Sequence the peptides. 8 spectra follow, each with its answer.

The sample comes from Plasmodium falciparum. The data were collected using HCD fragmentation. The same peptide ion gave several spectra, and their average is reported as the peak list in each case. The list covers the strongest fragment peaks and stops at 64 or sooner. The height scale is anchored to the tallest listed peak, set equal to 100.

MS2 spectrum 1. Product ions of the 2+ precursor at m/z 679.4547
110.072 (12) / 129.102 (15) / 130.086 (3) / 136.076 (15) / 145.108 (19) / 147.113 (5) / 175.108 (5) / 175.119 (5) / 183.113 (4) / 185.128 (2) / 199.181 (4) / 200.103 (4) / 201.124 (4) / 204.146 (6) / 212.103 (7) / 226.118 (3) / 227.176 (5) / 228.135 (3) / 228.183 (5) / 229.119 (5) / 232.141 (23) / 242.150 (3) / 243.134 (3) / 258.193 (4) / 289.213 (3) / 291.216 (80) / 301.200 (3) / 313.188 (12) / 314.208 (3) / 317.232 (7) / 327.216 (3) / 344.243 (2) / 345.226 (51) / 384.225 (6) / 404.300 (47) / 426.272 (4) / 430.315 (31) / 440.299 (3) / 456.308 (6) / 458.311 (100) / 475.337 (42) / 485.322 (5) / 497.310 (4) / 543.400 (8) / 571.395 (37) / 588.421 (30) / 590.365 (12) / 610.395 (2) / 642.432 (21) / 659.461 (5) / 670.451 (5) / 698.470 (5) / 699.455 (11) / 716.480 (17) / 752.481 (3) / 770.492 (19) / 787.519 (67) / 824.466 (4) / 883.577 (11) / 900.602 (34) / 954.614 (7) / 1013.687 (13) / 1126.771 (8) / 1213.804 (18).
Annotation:
y1 +K[iTRAQ4plex]	291.216
y2 +L	404.300
y3 +A	475.337
y4 +L	588.421
y5 +Q	716.480
y6 +A	787.519
y7 +I	900.602
y8 +L	1013.687
y9 +L	1126.771
b1 +[iTRAQ4plex]-S	232.141
b2 +L	345.226
b3 +L	458.311
b4 +I	571.395
b5 +A	642.432
b6 +Q	770.492
b7 +L	883.577
b8 +A	954.614
y5-NH3	699.455
b2-H2O	327.216
b3-H2O	440.299
b6-H2O	752.481
a1	204.146
a2	317.232
a3	430.315
a4	543.400
precursor-H2O²⁺	670.451
IA internal	185.128
LL-CO internal	199.181
AQ internal	200.103
LL internal	227.176
QL internal	242.150
IAQ internal	313.188
AQLA internal	384.225
LIAQ internal	426.272
whole tag	145.108
Peptide: [iTRAQ4plex]-SLLIAQLALK[iTRAQ4plex]
Probability: 99%
Formula: C58[13C]6H116N14[15N]2O15 | Bond coverage: 9 of 9

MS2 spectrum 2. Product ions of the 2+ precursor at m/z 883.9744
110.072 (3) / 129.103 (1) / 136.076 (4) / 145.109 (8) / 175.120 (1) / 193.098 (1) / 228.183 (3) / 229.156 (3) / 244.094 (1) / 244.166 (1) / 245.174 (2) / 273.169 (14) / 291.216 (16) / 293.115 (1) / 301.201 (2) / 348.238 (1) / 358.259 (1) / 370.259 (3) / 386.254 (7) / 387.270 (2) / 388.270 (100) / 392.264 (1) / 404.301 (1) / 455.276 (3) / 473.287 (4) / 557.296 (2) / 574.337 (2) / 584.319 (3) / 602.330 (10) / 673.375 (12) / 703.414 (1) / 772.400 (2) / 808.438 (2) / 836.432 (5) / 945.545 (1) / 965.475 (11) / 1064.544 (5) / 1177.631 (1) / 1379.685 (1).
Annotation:
y1 +K[iTRAQ4plex]	291.216
y2 +P	388.270
y5 +LSD	703.414
b1 +[iTRAQ4plex]-Q	273.169
b2 +I	386.254
b3 +S	473.287
b4 +E	602.330
b6 +AY	836.432
b7 +E	965.475
b8 +V	1064.544
b9 +L	1177.631
b11 +SD	1379.685
y2-H2O	370.259
b3-H2O	455.276
b4-H2O	584.319
a1	245.174
a2	358.259
a4	574.337
a6	808.438
YE internal	293.115
imm. Y	136.076
whole tag	145.109
Peptide: [iTRAQ4plex]-QISEAYEVLSDPK[iTRAQ4plex]
Probability: 99%
Formula: C73[13C]6H127N17[15N]2O26 | Bond coverage: 10 of 12

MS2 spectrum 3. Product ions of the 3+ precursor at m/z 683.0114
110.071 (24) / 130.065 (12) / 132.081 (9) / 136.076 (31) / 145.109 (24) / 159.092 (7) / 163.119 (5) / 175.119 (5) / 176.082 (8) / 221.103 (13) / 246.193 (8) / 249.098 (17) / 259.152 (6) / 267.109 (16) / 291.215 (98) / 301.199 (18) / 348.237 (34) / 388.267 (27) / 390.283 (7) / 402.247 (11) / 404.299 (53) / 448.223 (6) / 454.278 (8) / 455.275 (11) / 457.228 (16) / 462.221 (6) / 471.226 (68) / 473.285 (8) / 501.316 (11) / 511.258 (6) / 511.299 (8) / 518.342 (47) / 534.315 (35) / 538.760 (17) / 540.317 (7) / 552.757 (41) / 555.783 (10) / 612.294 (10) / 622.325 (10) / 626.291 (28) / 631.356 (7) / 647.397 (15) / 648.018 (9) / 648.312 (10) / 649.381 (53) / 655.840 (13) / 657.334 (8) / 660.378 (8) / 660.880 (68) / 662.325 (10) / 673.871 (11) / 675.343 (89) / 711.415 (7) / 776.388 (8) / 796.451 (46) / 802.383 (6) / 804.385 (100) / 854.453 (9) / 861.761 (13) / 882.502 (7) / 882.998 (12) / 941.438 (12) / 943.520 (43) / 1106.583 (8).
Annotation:
y1 +K[iTRAQ4plex]	291.215
y2 +L	404.299
y3 +N	518.342
y4 +M	649.381
y5 +F	796.451
y6 +F	943.520
y7 +Y	1106.583
y8²⁺ +H	622.325
b1 +[iTRAQ4plex]-N	259.152
b3 +LT	473.285
b5 +SD	675.343
b6 +E	804.385
b7 +H	941.438
b7²⁺	471.226
b8²⁺ +Y	552.757
b9²⁺ +F	626.291
y3-NH3	501.316
b3-H2O	455.275
b5-H2O	657.334
b7-H2O²⁺	462.221
a6	776.388
EH-H2O internal	249.098
EH internal	267.109
imm. H	110.071
imm. Y	136.076
whole tag	145.109
Peptide: [iTRAQ4plex]-NLTSDEHYFFMNLK[iTRAQ4plex]
Probability: 99%
Formula: C88[13C]6H139N21[15N]2O26S | Bond coverage: 11 of 13

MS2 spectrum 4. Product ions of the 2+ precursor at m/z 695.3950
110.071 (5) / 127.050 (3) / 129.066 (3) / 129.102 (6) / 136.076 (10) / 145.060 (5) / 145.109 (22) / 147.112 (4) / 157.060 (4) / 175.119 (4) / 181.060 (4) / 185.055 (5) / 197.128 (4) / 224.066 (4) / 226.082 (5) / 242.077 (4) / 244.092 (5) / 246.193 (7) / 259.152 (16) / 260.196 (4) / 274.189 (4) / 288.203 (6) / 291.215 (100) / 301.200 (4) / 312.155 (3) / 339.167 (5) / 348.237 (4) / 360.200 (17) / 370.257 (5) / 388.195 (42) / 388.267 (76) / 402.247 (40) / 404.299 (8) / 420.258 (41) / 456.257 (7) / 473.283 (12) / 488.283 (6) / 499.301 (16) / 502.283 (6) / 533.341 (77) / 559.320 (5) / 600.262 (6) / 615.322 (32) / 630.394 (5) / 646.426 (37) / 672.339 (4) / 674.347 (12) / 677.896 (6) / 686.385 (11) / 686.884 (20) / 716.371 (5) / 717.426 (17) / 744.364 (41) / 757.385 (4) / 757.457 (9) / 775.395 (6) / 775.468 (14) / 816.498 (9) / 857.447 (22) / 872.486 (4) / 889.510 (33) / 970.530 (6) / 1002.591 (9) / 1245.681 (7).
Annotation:
y1 +K[iTRAQ4plex]	291.215
y2 +E	420.258
y3 +L	533.341
y4 +I	646.426
y5 +E	775.468
y6 +N	889.510
y7 +I	1002.591
b1 +[iTRAQ4plex]-N	259.152
b2 +E	388.195
b4 +IN	615.322
b5 +E	744.364
b6 +I	857.447
b7 +L	970.530
y1-NH3	274.189
y2-H2O	402.247
y5-H2O	757.457
y6-NH3	872.486
a2	360.200
a3	473.283
a5	716.371
precursor-H2O²⁺	686.385
precursor-NH3²⁺	686.884
NE-H2O internal	226.082
NE internal	244.092
whole tag	145.109
Peptide: [iTRAQ4plex]-NEINEILEK[iTRAQ4plex]
Probability: 99%
Formula: C55[13C]6H104N14[15N]2O20 | Bond coverage: 8 of 8

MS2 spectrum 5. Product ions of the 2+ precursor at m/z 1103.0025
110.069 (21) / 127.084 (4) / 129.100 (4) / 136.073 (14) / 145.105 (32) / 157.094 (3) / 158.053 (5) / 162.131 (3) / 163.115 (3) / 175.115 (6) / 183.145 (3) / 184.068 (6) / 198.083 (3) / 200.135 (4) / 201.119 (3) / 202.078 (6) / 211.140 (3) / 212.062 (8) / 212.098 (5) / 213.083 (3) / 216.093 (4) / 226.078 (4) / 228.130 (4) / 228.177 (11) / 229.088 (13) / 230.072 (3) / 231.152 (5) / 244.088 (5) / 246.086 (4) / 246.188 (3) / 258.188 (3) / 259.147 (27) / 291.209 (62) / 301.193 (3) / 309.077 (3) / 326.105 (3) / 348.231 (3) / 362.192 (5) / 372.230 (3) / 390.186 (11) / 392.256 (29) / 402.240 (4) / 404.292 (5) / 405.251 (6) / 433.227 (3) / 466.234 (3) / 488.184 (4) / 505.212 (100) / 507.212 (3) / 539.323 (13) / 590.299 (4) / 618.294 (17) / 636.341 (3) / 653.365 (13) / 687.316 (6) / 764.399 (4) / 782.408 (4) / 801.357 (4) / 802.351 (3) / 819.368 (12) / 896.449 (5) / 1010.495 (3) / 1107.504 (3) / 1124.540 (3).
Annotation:
y1 +K[iTRAQ4plex]	291.209
y2 +T	392.256
y3 +F	539.323
y4 +N	653.365
y5 +E	782.408
y6 +N	896.449
y7 +N	1010.495
y8 +N	1124.540
b1 +[iTRAQ4plex]-N	259.147
b2 +M	390.186
b3 +D	505.212
b4 +I	618.294
b6 +SN	819.368
y4-NH3	636.341
y5-H2O	764.399
y8-NH3	1107.504
b3-NH3	488.184
b5-H2O	687.316
b6-H2O	801.357
b6-NH3	802.351
a1	231.152
a2	362.192
a4	590.299
SN-H2O internal	184.068
IS internal	201.119
SN internal	202.078
NE-CO internal	216.093
NE-H2O internal	226.078
NN internal	229.088
NE internal	244.088
NM internal	246.086
whole tag	145.105
Peptide: [iTRAQ4plex]-NMDISNMMNNNENFTK[iTRAQ4plex]
Probability: 99%
Formula: C84[13C]6H145N25[15N]2O31S3 | Bond coverage: 13 of 15

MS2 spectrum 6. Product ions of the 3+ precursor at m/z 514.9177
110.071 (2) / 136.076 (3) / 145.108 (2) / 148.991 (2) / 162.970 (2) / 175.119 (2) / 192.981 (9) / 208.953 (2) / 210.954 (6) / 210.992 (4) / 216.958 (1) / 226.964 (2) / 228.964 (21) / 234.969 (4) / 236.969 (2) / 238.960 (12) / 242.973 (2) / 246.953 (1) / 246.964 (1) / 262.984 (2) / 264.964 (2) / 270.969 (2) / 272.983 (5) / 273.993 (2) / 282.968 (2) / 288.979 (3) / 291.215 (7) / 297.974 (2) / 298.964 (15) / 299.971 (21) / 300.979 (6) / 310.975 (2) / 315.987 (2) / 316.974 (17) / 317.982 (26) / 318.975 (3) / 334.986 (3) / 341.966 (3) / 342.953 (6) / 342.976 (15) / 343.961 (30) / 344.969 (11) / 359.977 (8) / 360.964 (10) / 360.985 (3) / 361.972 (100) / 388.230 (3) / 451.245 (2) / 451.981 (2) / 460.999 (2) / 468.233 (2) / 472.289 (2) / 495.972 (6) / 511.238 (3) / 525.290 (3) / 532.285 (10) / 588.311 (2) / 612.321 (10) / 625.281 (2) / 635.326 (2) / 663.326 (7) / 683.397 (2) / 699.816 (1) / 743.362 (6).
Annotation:
y1 +R	175.119
y3 +VN	388.230
y4 +H	525.290
y5 +S	612.321
y6 +M	743.362
b4	532.285
b5 +M	663.326
a5	635.326
imm. H	110.071
whole tag	145.108
Peptide: [iTRAQ4plex]-SVSNMHMSHVNR
Probability: 90%
Formula: C59[13C]3H103N22[15N]O19S2 | Bond coverage: 7 of 11

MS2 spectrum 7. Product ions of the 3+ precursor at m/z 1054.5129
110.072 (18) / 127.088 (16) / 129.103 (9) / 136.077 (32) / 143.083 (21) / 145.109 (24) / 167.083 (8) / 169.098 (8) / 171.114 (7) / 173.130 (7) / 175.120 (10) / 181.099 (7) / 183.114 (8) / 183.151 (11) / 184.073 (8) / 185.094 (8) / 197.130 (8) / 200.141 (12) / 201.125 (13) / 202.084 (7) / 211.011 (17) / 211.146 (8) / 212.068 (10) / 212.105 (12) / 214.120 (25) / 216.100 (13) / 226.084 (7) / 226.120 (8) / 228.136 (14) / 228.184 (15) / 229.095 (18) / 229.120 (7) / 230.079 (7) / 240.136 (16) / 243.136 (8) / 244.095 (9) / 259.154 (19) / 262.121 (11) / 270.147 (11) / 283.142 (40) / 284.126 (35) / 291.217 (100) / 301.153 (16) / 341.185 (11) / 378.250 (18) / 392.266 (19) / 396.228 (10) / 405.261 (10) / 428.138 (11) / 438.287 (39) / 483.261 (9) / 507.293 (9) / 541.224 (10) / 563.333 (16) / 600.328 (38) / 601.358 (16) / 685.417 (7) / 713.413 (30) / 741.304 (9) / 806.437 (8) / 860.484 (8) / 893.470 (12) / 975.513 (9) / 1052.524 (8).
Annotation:
y1 +K[iTRAQ4plex]	291.217
y2 +F	438.287
y3 +Y	601.358
y7	1052.524
b1 +[iTRAQ4plex]-N	259.154
b4 +INN	600.328
b5 +L	713.413
b6 +F	860.484
b7 +D	975.513
a5	685.417
SVN-H2O internal	283.142
SVN internal	301.153
imm. Y	136.077
whole tag	145.109
Peptide: [iTRAQ4plex]-NINNLFDSVNNMTNFNISSNYYFK[iTRAQ4plex]
Probability: 90%
Formula: C136[13C]6H209N35[15N]2O43S | Bond coverage: 9 of 23

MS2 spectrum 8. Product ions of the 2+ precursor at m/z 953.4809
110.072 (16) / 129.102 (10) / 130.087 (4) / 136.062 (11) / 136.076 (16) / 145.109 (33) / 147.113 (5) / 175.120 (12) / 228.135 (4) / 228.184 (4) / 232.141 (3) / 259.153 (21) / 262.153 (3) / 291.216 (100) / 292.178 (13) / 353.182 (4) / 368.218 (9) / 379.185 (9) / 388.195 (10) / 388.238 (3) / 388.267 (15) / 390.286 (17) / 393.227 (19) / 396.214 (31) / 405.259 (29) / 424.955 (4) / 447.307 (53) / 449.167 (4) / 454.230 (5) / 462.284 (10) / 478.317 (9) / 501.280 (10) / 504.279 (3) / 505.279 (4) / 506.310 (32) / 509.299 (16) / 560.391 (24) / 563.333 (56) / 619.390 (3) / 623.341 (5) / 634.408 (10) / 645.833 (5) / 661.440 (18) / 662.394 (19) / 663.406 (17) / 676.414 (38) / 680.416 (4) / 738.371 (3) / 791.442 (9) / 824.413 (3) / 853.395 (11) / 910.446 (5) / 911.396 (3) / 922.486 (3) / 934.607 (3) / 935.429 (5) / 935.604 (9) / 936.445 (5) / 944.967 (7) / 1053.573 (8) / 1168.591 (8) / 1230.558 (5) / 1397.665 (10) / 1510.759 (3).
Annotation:
y1 +K[iTRAQ4plex]	291.216
y2 +N	405.259
y3 +T	506.310
y4 +L	619.390
y5 +G	676.414
y6 +D	791.442
y8 +VY	1053.573
y9 +D	1168.591
y11 +ND	1397.665
y12 +I	1510.759
y13²⁺ +H	824.413
b1 +[iTRAQ4plex]-N	259.153
b2 +H	396.214
b3 +I	509.299
b4 +N	623.341
b5 +D	738.371
b6 +D	853.395
b9 +VYD	1230.558
b2-NH3	379.185
a2	368.218
precursor-NH3²⁺	944.967
IN internal	228.135
imm. H	110.072
imm. Y	136.076
whole tag	145.109
Peptide: [iTRAQ4plex]-NHINDDVYDGLTNK[iTRAQ4plex]
Probability: 99%
Formula: C76[13C]6H128N22[15N]2O28 | Bond coverage: 12 of 13